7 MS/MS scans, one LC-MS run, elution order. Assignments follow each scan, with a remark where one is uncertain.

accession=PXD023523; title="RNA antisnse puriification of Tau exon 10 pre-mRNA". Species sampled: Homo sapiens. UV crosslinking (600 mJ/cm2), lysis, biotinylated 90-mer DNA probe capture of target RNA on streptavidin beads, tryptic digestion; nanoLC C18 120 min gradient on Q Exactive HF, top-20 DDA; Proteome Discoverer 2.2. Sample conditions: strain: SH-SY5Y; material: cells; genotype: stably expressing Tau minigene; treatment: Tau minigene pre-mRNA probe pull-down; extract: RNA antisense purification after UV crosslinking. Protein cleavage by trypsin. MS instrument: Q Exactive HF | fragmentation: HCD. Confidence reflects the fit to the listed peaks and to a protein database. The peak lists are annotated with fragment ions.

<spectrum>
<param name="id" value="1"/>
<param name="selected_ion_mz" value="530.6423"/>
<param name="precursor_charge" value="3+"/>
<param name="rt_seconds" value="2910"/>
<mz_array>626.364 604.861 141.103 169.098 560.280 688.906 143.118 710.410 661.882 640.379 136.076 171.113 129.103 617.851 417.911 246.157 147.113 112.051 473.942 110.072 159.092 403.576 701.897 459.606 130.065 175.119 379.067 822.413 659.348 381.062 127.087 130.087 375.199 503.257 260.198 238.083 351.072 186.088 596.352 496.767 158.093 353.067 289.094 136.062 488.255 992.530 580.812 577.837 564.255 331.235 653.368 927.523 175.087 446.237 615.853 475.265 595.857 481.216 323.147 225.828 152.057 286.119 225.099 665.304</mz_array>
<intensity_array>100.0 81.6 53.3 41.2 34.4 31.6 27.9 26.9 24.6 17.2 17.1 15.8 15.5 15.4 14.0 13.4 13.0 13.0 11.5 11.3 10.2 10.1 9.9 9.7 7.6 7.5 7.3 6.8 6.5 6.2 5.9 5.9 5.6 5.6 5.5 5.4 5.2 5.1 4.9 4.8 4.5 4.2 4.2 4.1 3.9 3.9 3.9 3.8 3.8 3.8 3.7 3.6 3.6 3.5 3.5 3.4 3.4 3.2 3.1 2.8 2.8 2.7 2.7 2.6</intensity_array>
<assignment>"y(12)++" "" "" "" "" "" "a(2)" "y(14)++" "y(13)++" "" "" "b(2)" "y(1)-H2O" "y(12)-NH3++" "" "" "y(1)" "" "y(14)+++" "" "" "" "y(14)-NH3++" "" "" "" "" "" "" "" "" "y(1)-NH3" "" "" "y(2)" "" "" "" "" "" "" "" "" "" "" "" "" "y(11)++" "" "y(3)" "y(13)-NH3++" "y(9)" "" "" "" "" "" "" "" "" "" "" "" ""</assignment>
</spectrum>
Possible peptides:
1. VAPAPARPSGPSK(carb)ALK	70%

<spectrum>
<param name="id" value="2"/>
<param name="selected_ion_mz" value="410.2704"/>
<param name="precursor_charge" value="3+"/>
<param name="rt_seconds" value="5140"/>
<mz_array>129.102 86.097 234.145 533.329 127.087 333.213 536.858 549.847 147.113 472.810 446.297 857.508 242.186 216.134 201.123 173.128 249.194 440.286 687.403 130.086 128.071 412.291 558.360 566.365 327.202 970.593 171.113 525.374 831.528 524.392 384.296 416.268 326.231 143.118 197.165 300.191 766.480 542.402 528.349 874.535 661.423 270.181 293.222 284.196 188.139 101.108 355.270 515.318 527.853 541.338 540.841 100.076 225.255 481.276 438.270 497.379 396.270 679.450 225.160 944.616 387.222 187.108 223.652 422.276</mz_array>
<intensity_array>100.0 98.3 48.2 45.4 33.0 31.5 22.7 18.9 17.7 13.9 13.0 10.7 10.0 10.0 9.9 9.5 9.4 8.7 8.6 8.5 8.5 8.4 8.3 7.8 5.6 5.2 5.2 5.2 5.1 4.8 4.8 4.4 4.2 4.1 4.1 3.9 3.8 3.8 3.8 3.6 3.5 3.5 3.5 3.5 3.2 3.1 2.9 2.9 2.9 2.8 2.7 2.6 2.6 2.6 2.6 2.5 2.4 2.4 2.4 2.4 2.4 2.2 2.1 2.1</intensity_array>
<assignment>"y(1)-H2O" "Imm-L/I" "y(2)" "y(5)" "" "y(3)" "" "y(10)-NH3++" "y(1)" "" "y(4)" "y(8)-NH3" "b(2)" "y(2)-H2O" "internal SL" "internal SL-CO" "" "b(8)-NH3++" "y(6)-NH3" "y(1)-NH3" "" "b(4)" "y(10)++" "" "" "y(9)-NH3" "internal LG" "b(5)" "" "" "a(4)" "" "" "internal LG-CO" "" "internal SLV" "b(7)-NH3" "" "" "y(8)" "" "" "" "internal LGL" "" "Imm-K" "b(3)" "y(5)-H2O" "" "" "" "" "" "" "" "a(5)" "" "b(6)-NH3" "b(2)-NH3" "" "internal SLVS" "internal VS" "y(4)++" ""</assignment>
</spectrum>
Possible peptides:
1. IKLGLK(carb)SLVSK	85%

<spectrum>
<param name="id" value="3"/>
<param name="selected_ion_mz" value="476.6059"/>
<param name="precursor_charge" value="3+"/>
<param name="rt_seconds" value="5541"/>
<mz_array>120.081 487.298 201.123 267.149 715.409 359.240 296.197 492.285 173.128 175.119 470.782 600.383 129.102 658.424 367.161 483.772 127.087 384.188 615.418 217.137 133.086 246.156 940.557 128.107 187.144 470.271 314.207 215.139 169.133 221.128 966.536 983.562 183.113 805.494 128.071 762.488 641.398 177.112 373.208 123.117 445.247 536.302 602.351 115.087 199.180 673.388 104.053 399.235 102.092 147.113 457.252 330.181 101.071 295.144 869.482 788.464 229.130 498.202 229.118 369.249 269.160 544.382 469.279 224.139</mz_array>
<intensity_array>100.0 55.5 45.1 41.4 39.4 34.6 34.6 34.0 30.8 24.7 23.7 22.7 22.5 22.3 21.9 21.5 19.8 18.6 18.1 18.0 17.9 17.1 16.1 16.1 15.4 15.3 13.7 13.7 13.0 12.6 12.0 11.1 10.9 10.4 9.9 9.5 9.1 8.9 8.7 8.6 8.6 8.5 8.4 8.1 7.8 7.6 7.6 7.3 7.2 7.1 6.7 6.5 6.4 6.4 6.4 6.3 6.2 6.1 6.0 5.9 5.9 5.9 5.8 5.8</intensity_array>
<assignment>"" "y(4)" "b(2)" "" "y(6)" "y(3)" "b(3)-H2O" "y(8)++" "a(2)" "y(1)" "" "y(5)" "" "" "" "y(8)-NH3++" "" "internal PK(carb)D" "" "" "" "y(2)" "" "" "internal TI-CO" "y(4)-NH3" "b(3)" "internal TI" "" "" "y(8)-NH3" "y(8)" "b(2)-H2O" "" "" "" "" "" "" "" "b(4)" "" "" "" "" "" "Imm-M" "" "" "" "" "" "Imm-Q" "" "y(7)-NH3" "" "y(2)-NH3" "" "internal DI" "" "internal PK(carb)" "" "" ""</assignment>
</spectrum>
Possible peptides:
1. VTIMPK(carb)DIQLAR	90%

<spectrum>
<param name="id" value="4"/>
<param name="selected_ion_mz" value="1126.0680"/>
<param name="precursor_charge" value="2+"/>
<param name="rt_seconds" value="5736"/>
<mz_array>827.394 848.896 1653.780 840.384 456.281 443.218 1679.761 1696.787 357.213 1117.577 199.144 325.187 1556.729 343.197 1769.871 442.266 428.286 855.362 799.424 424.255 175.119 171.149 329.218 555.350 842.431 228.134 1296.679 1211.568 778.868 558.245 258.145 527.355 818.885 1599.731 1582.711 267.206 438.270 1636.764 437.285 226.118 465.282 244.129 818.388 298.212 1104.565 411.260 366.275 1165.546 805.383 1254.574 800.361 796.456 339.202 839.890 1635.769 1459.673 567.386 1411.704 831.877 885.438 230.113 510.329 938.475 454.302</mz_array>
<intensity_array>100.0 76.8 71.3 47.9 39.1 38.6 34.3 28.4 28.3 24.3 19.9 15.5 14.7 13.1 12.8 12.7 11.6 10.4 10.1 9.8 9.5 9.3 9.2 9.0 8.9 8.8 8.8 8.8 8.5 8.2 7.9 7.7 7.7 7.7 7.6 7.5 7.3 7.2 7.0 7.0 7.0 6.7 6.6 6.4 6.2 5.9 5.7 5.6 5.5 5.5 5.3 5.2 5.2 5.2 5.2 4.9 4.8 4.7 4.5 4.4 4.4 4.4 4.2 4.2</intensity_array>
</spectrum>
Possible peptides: no confident match

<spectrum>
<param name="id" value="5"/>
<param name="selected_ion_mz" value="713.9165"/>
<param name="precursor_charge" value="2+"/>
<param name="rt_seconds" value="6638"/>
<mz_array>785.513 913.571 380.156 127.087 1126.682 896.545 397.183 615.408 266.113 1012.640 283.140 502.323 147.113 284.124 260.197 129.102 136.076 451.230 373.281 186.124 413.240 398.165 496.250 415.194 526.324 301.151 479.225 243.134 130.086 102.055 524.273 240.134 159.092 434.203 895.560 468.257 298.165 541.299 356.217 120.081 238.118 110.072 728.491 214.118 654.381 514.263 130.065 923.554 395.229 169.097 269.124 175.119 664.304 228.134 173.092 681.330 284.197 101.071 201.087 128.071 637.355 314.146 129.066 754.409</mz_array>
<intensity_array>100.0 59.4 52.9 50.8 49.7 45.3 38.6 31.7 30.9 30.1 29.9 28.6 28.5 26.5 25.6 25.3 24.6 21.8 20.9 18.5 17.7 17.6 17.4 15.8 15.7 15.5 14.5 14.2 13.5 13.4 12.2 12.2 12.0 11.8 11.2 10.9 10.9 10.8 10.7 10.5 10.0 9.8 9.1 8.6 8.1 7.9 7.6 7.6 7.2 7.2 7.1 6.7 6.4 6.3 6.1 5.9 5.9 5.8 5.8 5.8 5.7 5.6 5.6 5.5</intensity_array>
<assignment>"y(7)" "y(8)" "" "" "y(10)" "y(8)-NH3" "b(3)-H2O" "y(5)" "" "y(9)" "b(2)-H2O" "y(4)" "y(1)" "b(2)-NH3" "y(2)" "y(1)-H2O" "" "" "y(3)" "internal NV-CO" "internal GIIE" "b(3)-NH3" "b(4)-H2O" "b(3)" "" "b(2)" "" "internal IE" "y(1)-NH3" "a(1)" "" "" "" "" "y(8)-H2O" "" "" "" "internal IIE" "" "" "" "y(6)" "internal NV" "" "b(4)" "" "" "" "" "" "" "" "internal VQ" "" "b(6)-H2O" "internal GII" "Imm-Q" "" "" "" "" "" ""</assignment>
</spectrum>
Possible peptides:
1. EK(carb)NVQGIIEILK	90%
From protein: Leucine-rich PPR motif-containing protein, mitochondrial (LRPPRC, P42704); Location: 452-463; Taxon: Homo sapiens

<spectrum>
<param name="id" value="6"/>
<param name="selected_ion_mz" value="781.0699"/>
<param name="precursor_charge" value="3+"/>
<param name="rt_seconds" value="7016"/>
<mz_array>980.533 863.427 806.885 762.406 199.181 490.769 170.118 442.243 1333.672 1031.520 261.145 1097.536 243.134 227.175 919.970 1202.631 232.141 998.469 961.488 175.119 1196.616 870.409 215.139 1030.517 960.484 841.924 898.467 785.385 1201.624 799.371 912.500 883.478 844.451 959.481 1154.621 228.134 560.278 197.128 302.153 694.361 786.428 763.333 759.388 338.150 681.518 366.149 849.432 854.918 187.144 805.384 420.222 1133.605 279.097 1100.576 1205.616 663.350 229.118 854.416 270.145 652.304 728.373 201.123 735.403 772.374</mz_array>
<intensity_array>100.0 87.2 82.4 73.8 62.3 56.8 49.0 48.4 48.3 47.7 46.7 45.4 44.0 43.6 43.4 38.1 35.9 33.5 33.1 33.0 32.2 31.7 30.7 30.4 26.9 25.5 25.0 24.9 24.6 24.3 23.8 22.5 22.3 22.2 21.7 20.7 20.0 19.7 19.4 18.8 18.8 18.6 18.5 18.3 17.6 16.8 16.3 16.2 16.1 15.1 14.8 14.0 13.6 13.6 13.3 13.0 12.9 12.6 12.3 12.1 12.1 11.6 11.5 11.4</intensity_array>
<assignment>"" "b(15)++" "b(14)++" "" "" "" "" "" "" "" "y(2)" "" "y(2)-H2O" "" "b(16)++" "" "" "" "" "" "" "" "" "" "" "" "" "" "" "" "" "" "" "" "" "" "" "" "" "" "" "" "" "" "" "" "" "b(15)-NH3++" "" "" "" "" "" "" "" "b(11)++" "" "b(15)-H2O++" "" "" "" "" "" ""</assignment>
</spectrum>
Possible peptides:
1. K(carb)VHVTKDMTLEGDDLILEIE	25%
2. KVHVTK(carb)DMTLEGDDLILEIE	10%
Same sequence; the site is what is uncertain.

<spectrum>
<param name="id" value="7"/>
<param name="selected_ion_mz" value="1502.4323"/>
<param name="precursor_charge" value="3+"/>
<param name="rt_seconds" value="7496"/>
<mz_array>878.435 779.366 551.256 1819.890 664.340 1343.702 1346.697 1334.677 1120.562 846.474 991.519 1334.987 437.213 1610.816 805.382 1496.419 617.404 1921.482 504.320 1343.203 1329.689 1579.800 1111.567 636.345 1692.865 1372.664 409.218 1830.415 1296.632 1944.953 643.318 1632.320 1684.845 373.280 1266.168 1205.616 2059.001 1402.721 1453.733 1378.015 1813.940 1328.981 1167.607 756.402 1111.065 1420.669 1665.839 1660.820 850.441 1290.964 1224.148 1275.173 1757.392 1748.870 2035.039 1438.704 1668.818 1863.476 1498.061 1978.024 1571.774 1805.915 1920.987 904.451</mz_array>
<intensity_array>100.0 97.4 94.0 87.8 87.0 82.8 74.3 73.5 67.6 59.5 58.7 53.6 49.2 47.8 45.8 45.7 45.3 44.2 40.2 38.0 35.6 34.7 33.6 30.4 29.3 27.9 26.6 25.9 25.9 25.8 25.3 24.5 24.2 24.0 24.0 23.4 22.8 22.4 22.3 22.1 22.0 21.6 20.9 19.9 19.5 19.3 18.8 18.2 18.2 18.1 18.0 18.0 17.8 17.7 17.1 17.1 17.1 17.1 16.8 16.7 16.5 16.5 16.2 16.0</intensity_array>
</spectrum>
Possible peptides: unassigned